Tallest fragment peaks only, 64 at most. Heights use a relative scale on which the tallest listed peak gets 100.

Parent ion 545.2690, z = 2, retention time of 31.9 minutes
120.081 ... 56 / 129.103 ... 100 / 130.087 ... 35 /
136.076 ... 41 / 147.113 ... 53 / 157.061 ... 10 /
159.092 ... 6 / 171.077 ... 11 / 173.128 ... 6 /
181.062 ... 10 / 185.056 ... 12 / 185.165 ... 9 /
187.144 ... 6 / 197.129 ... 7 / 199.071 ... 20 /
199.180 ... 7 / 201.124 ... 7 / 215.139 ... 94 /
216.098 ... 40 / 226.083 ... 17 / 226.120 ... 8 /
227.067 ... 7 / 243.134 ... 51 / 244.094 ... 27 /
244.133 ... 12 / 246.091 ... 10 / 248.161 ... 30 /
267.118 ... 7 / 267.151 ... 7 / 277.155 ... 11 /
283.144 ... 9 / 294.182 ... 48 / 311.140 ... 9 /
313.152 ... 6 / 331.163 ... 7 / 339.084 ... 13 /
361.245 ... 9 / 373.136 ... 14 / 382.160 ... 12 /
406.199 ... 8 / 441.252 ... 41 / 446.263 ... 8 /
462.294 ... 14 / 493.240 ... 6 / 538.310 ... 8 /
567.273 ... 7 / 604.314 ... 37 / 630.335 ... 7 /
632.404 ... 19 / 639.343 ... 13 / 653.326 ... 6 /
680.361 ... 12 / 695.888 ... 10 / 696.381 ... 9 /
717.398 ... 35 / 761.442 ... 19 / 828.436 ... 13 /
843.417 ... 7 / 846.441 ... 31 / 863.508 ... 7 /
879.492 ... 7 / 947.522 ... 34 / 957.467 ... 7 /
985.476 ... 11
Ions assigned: 120.08 is F immonium, 129.10 is y1-H2O, 130.09 is y1-NH3, 136.08 is Y immonium, 147.11 is y1, 216.10 is a2, 226.08 is b2-H2O, 227.07 is b2-NH3, 244.09 is b2, 277.16 is y2-NH3, 283.14 is int YF-CO, 294.18 is y2, 311.14 is int YF, 373.14 is b3, 406.20 is int ELY, 441.25 is y3, 604.31 is y4, 717.40 is y5, 828.44 is y6-H2O, 846.44 is y6, 957.47 is y7-H2O
Candidate sequences:
#1 NEELYFFK [high]
Modifications: none
Molecular formula: C53H72N10O15
Monoisotopic mass: 1088.5179 Da
Explained intensity: 52%
Bonds covered: 6 of 7
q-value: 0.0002
Precursor neutral mass: 1088.523 Da
Order not shown by the fragments: N1-E2
Likely interfering peptide: LEISDKWEGITLTK, 3+, precursor 544.97. Ions: 243.13 is b2, 248.16 is y2, 361.25 is y3, 462.29 is y4, 632.40 is y6, 761.44 is y7, 947.52 is y8

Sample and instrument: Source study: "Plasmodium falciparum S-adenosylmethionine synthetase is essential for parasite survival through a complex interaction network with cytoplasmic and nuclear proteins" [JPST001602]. The sample: organism: Plasmodium falciparum; strain: NF54; extract: streptavidin pull-down of biotinylated proteins; method: nanoLC-MS/MS Orbitrap Exploris 480 DDA positive mode. Protein cleavage by trypsin. Fragmentation = HCD.